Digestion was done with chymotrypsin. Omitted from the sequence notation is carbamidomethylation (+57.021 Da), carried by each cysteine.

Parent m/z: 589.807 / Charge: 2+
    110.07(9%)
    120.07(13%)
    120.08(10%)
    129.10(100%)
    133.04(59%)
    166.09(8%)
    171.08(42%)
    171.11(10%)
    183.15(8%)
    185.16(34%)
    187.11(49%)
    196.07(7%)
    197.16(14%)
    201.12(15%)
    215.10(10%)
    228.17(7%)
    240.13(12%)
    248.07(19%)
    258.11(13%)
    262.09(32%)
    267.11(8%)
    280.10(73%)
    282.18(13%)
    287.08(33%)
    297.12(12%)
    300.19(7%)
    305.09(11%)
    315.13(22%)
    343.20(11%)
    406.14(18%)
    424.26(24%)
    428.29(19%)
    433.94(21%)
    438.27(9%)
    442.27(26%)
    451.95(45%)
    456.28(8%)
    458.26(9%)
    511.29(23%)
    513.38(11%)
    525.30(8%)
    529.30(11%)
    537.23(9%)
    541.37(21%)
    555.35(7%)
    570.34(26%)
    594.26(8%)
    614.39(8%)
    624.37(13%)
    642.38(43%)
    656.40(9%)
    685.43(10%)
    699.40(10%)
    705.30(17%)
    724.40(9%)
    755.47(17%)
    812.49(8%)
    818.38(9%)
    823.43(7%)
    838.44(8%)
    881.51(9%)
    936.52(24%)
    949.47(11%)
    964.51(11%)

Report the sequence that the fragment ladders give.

The precursor is at m/z 589.807, its charge is 2+, and its neutral mass is 1177.599 Da.

Take water plus a proton (19.018) as the start and read the y series from the C-terminus:
y1 120.07: +101.05 = T
y2 280.10: +160.03 = C(+57.02)
y(n) 537.23: +257.13 = a gap, perhaps A + W, or E + K, or R + T
y(n) 964.51: +427.28 = a gap (residues unknown)
Last y -> MH+ (whole peptide): 214.10 = a gap, perhaps D + V

b ladder, read from the N-terminal end, beginning with a proton (1.007):
b2 215.10: +214.09 = a gap, perhaps D + V
b3 343.20: +128.10 = K
b4 442.27: +99.07 = V
b5 529.30: +87.03 = S
b6 642.38: +113.08 = L/I
b7 755.47: +113.09 = L/I
b8 812.49: +57.02 = G
Delta mass, final b ion to full peptide (MH+ minus water): 348.11 = a gap (residues unknown)

Across the two ladders, b 812.49 to the complement of y 280.10: 87.02 = S

Together the steps give [214.09 Da]KVSLLGSCT, with each open stretch written as its mass. Mass does not tell L from I, so L stands for either.

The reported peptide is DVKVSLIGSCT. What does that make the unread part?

DV accounts for the 214.09 gap (calc. 214.095).
Peptide mass: 1177.601 Da (calculated).

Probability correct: 0.99
What each peak is:
120.07,y1
133.04,imm C(cam)
187.11,a2
215.10,b2
262.09,y2-H2O
280.10,y2
282.18,int VSL-H2O
287.08,int GSC-H2O
300.19,int VSL
305.09,int GSC
343.20,b3
406.14,y4-H2O
424.26,b4-H2O
428.29,int KVSL
442.27,b4
511.29,b5-H2O
529.30,b5
537.23,y5
614.39,a6
624.37,b6-H2O
642.38,b6
755.47,b7
812.49,b8
881.51,b9-H2O
964.51,y9